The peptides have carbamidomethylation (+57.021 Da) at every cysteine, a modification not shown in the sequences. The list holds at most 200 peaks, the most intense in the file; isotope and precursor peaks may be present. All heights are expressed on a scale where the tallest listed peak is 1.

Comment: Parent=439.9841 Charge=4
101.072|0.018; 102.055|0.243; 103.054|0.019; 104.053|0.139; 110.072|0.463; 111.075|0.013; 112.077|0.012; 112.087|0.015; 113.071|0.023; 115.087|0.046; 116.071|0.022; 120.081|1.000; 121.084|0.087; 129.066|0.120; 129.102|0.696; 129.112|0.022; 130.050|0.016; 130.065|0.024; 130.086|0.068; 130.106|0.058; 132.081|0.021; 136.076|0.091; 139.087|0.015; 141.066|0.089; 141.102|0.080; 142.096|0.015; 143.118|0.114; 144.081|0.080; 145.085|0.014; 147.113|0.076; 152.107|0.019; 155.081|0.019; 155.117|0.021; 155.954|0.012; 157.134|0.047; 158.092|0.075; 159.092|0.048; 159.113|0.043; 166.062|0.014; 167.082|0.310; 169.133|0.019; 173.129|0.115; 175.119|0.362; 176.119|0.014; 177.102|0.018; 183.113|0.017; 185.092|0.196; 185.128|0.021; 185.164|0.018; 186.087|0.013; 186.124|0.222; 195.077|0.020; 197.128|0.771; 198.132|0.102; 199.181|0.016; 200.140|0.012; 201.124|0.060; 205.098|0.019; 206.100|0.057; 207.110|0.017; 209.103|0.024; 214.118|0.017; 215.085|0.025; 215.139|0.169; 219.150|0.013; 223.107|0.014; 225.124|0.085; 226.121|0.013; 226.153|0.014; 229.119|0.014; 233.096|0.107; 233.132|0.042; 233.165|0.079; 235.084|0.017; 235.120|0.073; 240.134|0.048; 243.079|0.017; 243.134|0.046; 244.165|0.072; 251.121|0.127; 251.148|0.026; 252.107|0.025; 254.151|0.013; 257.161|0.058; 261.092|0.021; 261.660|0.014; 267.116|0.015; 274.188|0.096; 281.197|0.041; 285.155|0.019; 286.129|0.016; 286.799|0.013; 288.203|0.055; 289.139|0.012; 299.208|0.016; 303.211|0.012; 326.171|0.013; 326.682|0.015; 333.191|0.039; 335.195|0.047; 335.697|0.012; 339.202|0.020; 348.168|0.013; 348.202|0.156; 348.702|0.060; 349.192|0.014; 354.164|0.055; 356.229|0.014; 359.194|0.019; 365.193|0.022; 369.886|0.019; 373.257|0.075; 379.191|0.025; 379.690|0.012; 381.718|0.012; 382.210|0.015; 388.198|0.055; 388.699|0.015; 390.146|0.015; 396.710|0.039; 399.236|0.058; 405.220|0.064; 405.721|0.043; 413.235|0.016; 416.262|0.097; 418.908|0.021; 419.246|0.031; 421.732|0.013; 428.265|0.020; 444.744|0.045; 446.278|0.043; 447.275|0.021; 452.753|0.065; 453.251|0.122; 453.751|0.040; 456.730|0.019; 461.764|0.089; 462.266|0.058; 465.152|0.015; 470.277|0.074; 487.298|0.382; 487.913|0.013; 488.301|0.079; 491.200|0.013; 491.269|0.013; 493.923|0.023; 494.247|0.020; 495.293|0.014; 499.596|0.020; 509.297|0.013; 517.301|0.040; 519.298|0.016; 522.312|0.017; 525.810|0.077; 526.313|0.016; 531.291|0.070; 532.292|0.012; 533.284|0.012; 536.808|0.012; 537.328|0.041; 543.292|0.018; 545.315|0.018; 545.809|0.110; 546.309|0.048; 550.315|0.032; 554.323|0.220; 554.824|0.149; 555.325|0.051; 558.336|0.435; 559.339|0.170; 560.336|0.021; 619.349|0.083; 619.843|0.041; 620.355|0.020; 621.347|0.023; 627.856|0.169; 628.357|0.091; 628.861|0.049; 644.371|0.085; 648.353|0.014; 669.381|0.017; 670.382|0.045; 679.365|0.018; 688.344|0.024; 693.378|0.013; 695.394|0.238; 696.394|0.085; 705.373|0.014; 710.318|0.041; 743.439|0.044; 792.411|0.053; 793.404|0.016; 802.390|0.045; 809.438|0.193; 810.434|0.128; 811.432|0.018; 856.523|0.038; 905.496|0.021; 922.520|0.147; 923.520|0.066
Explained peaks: {"175.119": "y1 +R", "274.188": "y2 +V", "373.257": "y3 +V", "487.298": "y4 +N", "558.336": "y5 +A", "695.394": "y6 +H", "348.202": "y6(2+)", "809.438": "y7 +N", "405.220": "y7(2+)", "922.520": "y8 +L", "461.764": "y8(2+)", "525.810": "y9(2+) +K", "554.323": "y10(2+) +G", "369.886": "y10(3+)", "627.856": "y11(2+) +F", "418.908": "y11(3+)", "693.378": "y12(2+) +M", "543.292": "y14(3+) +LE", "243.134": "b2 +EL", "158.092": "y1-NH3", "257.161": "y2-NH3", "356.229": "y3-NH3", "470.277": "y4-NH3", "792.411": "y7-NH3", "396.710": "y7-NH3(2+)", "905.496": "y8-NH3", "453.251": "y8-NH3(2+)", "517.301": "y9-NH3(2+)", "545.809": "y10-NH3(2+)", "619.349": "y11-NH3(2+)", "225.124": "b2-H2O", "354.164": "b3-H2O", "102.055": "a1", "215.139": "a2", "177.102": "int(FG-CO)", "186.087": "int(AN)", "186.124": "int(GK)", "205.098": "int(FG)", "209.103": "int(HA)", "214.118": "int(NV)", "233.096": "int(EM-CO)", "243.079": "int(EM-H2O)", "252.107": "int(NH)", "261.092": "int(EM)", "285.155": "int(ANV)", "299.208": "int(GKL)", "333.191": "int(FGK)", "365.193": "int(LNH)", "446.278": "int(FGKL)", "104.053": "immonium M", "110.072": "immonium H", "112.087": "immonium R-NH3", "120.081": "immonium F", "129.112": "immonium R", "111.075": "immonium H 13C", "121.084": "immonium F 13C", "348.702": "y6(2+) 13C", "405.721": "y7(2+) 13C", "419.246": "y11(3+) 13C", "453.751": "y8-NH3(2+) 13C", "462.266": "y8(2+) 13C", "488.301": "y4 13C", "526.313": "y9(2+) 13C", "546.309": "y10-NH3(2+) 13C", "554.824": "y10(2+) 13C", "555.325": "y10(2+) 13C2", "559.339": "y5 13C", "628.357": "y11(2+) 13C", "628.861": "y11(2+) 13C2", "696.394": "y6 13C", "810.434": "y7 13C", "811.432": "y7 13C2", "923.520": "y8 13C"}
Possible peptides:
1. ELEMFGKLNHANVVR [0.99]
Precursor error: -1.0 ppm | Protein: Inactive tyrosine-protein kinase 7 (PTK7, Q13308) | Residues: 846-860

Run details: Sample species: Homo sapiens. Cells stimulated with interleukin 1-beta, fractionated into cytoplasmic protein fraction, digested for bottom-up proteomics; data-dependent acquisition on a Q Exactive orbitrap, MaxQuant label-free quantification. The sample: material: primary fibroblasts; treatment: interleukin 1-beta; extract: cytoplasmic fraction; method: Q Exactive, data-dependent, label-free. Digestion of the proteins employed trypsin. Spectra were acquired by HCD fragmentation.